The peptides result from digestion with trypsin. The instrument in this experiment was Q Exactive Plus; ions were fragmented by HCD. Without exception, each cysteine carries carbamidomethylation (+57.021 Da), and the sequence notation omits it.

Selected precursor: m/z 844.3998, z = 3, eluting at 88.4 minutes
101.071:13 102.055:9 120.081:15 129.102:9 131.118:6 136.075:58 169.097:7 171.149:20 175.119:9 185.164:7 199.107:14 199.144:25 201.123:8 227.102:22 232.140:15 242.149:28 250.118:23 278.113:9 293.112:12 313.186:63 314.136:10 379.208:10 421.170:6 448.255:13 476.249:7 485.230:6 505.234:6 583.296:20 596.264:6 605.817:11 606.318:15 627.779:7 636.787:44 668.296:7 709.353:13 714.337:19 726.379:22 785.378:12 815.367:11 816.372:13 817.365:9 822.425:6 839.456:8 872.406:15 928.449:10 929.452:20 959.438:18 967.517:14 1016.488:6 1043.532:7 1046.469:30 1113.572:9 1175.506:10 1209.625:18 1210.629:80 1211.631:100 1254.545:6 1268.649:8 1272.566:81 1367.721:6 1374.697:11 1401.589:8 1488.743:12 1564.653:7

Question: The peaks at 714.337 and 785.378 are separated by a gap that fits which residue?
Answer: Gap: 71.041 | Match: alanine (A) | Residue mass: 71.037

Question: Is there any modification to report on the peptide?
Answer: No, none.

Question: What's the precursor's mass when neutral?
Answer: 2530.178 Da, where the mass equals 3 times (m/z − 1.00728).

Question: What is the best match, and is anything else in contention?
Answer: LQLNDAALQYEPESSSAMGFGFR
Reliability: confident

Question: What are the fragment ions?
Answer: 175.12: y(1), 379.21: y(3), 583.30: y(5), 714.34: y(6), 785.38: y(7), 872.41: y(8), 959.44: y(9), 1046.47: y(10), 1175.51: y(11), 1272.57: y(12), 636.79: y(12)(2+), 1401.59: y(13), 1564.65: y(14), 242.15: b(2), 726.38: b(7), 839.46: b(8), 967.52: b(9), 1254.55: y(12)-H2O, 627.78: y(12)-H2O(2+), 709.35: b(7)-NH3, 822.43: b(8)-NH3, 199.11: internal-EP-CO, 227.10: internal-EP, 293.11: internal-YE, 313.19: internal-ALQ, 314.14: internal-PES, 421.17: internal-QYE, 476.25: internal-ALQY, 101.07: imm(Q), 102.06: imm(E), 120.08: imm(F), 136.08: imm(Y)

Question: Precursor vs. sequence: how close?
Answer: Expected m/z 844.4006; deviation -0.9 ppm.

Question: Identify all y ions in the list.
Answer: y1, y3, y5, y6, y7, y8, y9, y10, y11, y12, y13 and y14.